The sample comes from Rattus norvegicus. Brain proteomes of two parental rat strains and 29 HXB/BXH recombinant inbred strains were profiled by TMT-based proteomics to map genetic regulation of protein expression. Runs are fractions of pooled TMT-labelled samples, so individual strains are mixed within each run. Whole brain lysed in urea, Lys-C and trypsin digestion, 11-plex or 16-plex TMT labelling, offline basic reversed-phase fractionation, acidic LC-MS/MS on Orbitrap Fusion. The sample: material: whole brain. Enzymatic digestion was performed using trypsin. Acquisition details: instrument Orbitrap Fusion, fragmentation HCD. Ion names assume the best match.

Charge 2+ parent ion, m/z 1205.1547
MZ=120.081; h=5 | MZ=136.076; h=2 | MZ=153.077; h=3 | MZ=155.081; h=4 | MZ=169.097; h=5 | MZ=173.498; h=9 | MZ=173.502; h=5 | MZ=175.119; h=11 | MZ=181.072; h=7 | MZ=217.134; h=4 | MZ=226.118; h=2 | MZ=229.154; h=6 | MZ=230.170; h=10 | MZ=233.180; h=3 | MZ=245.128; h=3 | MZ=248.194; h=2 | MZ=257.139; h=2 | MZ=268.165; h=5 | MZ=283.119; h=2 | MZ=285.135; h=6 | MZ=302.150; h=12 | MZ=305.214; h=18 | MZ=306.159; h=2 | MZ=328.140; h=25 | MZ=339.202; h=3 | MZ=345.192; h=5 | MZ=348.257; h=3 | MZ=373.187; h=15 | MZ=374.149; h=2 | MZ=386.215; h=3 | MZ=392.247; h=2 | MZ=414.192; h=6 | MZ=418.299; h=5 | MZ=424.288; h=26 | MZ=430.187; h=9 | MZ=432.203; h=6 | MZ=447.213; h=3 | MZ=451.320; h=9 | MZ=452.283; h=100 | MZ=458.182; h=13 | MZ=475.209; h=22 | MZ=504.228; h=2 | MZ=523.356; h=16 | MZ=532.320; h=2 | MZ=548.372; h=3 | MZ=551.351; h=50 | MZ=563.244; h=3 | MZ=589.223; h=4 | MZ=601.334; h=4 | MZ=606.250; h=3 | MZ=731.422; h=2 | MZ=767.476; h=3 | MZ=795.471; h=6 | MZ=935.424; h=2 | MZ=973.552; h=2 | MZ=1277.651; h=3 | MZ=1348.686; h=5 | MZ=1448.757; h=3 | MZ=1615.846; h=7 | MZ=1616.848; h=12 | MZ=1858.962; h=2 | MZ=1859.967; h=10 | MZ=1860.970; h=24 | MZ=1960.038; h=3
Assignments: 175.119: y1 | 306.159: y2 | 731.422: y6 | 1858.962: y17 | 452.283: b1 | 551.351: b2 | 795.471: b4 | 424.288: a1 | 523.356: a2 | 767.476: a4 | 268.165: internal PAV | 339.202: internal PAVA | 374.149: internal C[+57.0215]NV | 120.081: imm. F | 305.214: tag ion
Best hit: [+304.2071]-FVPFPAVASANIC[+57.0215]NVVLMR (90%)
Mods: a TMTpro tag on the N-terminus and carbamidomethylation on C13
Molecular formula: C104[13C]7H178N26[15N]2O27S2
Monoisotopic mass: 2408.3033 Da
Share of listed intensity explained: 45%
Protein: Sideroflexin-5 (Sfxn5, Q8CFD0)
Taxon: Rattus norvegicus